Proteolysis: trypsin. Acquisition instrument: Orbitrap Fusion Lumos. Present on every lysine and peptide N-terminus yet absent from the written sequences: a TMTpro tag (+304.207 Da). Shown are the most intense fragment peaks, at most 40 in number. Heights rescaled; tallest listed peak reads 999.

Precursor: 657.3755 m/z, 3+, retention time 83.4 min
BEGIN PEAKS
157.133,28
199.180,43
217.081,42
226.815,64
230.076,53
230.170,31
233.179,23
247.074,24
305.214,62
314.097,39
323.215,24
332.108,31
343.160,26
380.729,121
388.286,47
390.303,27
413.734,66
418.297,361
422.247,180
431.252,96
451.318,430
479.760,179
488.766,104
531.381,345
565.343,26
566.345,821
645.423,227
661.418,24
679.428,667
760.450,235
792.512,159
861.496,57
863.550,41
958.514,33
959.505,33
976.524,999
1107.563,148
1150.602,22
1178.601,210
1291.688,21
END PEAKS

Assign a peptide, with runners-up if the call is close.
LLNDTDMAIIDK
Match probability: 0.99
Other contenders: none

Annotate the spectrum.
451.318 [y1], 566.345 [y2], 679.428 [y3], 792.512 [y4], 863.550 [y5], 418.297 [b1], 531.381 [b2], 645.423 [b3], 760.450 [b4], 861.496 [b5], 976.524 [b6], 1107.563 [b7], 1178.601 [b8], 1291.688 [b9], 661.418 [y3-18], 958.514 [b6-18], 959.505 [b6-17], 390.303 [a1], 1150.602 [a8], 217.081 [int(DT)], 230.076 [int(ND)], 247.074 [int(DM)], 314.097 [int(DTD-18)], 332.108 [int(DTD)], 343.160 [int(LND)], 305.214 [cleaved tag]

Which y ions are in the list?
y1, y2, y3, y4 and y5.

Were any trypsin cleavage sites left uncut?
None present.

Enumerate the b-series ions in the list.
b1, b2, b3, b4, b5, b6, b7, b8 and b9.

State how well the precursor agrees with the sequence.
Against the calculated m/z of 657.3756, the error is -0.2 ppm.